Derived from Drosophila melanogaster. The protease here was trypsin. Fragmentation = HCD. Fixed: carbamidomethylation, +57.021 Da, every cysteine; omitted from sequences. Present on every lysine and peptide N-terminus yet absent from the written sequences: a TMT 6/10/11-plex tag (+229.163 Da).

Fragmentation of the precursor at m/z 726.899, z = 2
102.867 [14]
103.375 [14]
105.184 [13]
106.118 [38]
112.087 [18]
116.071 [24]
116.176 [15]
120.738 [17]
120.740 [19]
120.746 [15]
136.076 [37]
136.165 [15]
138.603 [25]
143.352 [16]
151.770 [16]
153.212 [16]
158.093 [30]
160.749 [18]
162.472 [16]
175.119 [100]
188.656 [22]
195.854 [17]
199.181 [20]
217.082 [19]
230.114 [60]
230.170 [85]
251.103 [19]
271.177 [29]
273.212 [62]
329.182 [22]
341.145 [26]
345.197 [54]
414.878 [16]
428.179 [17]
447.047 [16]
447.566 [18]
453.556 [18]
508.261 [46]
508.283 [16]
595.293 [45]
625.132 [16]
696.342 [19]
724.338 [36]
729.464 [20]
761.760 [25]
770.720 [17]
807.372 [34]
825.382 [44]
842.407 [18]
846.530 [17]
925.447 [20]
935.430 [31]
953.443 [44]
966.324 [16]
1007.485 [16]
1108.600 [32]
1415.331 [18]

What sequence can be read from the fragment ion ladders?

Charge 2+ and m/z 726.899 put the neutral mass of the precursor at 1451.783 Da.

y series (read from the C-terminus; start 19.018, water plus a proton):
y1 175.119: +156.101 = R
y 729.464: +554.345 = residues left unassigned
y 1108.600: +379.136 = residues left unassigned
MH+ - last y ion: 344.19 = D with the terminal +229.16

The b series is read from the N-terminus and starts from a proton (1.007):
b1 345.197: +344.190 = D with the terminal +229.16
b2 508.261: +163.064 = Y
b3 595.293: +87.032 = S
b4 724.338: +129.045 = E
b5 825.382: +101.044 = T
b6 953.443: +128.061 = Q

Joining the ladders at b 953.443 and y 175.119: 325.24 = residues left unassigned

Sequence with mass gaps: DYSETQ<325.24>R.

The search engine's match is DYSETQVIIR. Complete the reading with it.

The gap of 325.24 is VII, calculated 325.237.
Total: 1451.782 Da calculated, 1451.783 Da from the precursor.

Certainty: confident, 99%
Ions assigned:
175.119	y1
729.464	y6
1108.600	y9
345.197	b1
508.261	b2
595.293	b3
724.338	b4
825.382	b5
953.443	b6
158.093	y1-NH3
271.177	y2-NH3
807.372	b5-H2O
935.430	b6-H2O
696.342	a4
925.447	a6
329.182	int. TQV
112.087	imm. R-NH3
136.076	imm. Y
230.170	tag ion